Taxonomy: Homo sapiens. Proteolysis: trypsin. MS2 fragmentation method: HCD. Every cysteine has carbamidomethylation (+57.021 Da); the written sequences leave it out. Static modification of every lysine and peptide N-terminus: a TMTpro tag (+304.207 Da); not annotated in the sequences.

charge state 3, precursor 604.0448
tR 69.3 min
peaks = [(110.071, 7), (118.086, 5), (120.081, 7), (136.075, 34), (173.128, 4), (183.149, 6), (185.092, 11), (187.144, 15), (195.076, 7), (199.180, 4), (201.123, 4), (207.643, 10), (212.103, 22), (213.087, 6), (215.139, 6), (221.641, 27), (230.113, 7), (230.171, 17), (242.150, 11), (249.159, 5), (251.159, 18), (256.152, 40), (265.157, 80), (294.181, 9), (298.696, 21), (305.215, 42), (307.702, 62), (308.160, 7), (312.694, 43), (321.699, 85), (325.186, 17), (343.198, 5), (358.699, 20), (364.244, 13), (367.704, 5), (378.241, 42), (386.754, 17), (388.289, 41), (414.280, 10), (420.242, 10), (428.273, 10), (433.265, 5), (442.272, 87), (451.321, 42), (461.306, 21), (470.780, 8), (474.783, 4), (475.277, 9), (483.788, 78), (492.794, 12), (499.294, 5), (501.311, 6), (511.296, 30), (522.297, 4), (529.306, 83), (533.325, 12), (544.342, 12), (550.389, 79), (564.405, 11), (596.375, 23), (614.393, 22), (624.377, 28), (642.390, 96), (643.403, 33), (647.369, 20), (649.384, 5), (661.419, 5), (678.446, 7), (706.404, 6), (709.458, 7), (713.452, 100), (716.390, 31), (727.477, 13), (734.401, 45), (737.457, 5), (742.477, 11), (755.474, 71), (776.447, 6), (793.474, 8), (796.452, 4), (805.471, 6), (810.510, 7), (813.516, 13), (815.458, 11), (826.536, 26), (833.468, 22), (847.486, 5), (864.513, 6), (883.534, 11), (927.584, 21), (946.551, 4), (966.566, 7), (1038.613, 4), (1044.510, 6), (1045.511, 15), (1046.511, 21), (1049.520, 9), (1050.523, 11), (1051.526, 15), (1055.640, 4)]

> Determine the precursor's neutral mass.
Taking the proton mass 1.00728 off the m/z and then multiplying by 3 gives 1809.113 Da.

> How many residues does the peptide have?
10 residues in total.

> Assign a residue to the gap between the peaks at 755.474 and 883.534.
The distance between the peaks is 128.060, which fits the residue mass of glutamine (Q), 128.059.

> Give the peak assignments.
* 118.086 = y1
* 550.389 = y2
* 713.452 = y3
* 826.536 = y4
* 927.584 = y5
* 1055.640 = y6
* 442.272 = b1
* 221.641 = b1(2+)
* 529.306 = b2
* 265.157 = b2(2+)
* 642.390 = b3
* 321.699 = b3(2+)
* 755.474 = b4
* 378.241 = b4(2+)
* 883.534 = b5
* 492.794 = b6(2+)
* 1038.613 = y6-17
* 511.296 = b2-18
* 256.152 = b2-18(2+)
* 624.377 = b3-18
* 312.694 = b3-18(2+)
* 737.457 = b4-18
* 433.265 = b5-18(2+)
* 966.566 = b6-18
* 483.788 = b6-18(2+)
* 414.280 = a1
* 501.311 = a2
* 614.393 = a3
* 727.477 = a4
* 173.128 = internal SL-28
* 187.144 = internal TL-28
* 201.123 = internal SL
* 212.103 = internal QT-18
* 215.139 = internal TL
* 230.113 = internal QT
* 242.150 = internal LQ
* 325.186 = internal LQT-18
* 343.198 = internal LQT
* 596.375 = internal YK
* 709.458 = internal LYK
* 810.510 = internal TLYK
* 110.071 = immonium H
* 136.075 = immonium Y
* 305.215 = intact tag

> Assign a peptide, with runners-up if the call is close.
HSLLQTLYKV
Confidence: probable, 90%

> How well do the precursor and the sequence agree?
m/z (calc) = 604.0409; error = +6.4 ppm.

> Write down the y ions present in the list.
y1, y2, y3, y4, y5 and y6.